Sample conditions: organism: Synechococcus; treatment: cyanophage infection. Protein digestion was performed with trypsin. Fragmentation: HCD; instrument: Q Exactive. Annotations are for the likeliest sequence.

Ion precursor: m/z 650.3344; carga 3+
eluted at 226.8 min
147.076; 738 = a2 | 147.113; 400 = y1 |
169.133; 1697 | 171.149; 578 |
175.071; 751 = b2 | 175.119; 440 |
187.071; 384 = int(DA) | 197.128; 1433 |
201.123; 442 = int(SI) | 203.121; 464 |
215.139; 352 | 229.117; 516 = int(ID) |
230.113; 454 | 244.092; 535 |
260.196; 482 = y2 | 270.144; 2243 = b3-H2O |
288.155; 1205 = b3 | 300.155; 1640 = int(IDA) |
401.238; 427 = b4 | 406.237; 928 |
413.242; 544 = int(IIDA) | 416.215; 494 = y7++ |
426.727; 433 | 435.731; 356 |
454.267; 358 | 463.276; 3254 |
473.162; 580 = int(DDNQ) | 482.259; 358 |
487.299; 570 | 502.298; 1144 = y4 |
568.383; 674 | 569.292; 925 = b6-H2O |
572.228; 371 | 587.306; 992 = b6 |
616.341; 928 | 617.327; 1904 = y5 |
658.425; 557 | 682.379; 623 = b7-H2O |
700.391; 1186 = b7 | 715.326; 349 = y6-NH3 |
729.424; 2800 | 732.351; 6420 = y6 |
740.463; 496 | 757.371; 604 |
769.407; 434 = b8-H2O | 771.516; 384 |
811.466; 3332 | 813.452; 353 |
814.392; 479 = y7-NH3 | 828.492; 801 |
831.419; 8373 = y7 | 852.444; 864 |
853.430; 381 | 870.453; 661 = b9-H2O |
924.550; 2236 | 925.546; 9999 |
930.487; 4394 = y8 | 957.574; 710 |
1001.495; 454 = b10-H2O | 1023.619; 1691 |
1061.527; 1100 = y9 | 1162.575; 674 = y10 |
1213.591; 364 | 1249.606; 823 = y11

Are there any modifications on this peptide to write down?
The answer is no.

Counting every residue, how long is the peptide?
It contains 18 residues.

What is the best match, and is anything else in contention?
SSIIDALSTMVVDDNQLK
Probability correct: 99%

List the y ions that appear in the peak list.
y1, y2, y4, y5, y6, y7, y8, y9, y10 and y11.